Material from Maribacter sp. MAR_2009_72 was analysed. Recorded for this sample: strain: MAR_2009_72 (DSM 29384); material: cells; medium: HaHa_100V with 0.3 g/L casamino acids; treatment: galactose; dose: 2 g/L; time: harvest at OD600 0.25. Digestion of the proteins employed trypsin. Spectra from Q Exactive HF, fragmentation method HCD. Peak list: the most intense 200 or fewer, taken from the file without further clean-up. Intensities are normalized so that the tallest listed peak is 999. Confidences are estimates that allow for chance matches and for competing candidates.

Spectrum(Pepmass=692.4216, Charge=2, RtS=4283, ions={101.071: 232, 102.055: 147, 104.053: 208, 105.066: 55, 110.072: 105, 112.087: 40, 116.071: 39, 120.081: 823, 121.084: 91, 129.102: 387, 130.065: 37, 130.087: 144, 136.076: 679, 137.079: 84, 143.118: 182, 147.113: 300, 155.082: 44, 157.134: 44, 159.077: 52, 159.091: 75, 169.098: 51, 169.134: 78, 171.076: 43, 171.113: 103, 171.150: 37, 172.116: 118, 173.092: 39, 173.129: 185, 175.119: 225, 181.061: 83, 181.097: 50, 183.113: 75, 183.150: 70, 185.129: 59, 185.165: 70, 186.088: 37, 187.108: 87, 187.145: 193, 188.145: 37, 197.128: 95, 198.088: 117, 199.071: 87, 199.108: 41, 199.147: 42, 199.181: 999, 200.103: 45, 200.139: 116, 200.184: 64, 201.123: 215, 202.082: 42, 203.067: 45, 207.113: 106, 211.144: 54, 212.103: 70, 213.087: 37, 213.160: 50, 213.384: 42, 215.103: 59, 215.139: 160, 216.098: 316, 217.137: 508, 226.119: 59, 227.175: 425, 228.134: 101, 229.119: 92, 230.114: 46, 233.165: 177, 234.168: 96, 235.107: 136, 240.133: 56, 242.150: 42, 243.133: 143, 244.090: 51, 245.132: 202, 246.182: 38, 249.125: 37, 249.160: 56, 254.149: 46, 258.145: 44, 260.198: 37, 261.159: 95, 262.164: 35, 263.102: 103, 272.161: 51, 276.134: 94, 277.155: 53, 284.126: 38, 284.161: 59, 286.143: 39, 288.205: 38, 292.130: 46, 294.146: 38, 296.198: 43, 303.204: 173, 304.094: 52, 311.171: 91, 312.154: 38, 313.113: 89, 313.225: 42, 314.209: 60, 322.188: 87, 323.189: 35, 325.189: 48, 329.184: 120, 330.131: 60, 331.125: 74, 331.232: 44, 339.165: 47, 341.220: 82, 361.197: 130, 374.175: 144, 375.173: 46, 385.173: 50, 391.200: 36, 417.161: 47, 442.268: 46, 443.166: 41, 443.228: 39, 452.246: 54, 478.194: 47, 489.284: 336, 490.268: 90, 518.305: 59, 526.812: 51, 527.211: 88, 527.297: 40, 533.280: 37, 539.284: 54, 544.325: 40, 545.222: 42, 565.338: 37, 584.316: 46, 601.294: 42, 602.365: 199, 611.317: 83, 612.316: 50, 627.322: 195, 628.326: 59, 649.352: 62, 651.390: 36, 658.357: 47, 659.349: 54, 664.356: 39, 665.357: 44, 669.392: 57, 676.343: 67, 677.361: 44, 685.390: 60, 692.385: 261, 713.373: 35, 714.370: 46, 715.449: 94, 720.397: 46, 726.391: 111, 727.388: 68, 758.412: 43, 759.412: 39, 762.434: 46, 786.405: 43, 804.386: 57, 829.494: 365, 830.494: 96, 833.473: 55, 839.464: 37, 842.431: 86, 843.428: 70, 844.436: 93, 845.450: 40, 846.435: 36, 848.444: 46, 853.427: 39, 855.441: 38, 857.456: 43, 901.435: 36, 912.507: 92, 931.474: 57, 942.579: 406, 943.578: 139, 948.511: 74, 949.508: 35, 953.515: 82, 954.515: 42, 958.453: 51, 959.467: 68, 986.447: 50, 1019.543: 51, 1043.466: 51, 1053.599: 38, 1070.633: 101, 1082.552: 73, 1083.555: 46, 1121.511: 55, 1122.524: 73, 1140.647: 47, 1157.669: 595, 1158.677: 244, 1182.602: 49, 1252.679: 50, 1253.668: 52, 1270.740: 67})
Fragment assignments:
147.11: y1+
246.18: y2+
303.20: y3+
489.28: y4+
602.37: y5+
715.45: y6+
829.49: y7+
942.58: y8+
1070.63: y9+
1157.67: y10+
1270.74: y11+
227.18: b2+
314.21: b3+
442.27: b4+
669.39: b6+
129.10: y1-H2O+
130.09: y1-NH3+
1053.60: y9-NH3+
1140.65: y10-NH3+
296.20: b3-H2O+
651.39: b6-H2O+
199.18: a2+
311.17: internal-LSQ-H2O
329.18: internal-LSQ
341.22: internal-LNL
443.23: internal-SQLN
527.30: internal-NLLW
101.07: imm. Q
159.09: imm. W
200.18: a2+ isotope
830.49: y7+ isotope
943.58: y8+ isotope
1158.68: y10+ isotope
Possible identities: {"ILSQLNLLWGVK": "99%"}
Modifications: none | Precursor mass error: +0.1 ppm | Share of listed intensity explained: 31% | Bond coverage: 11 of 11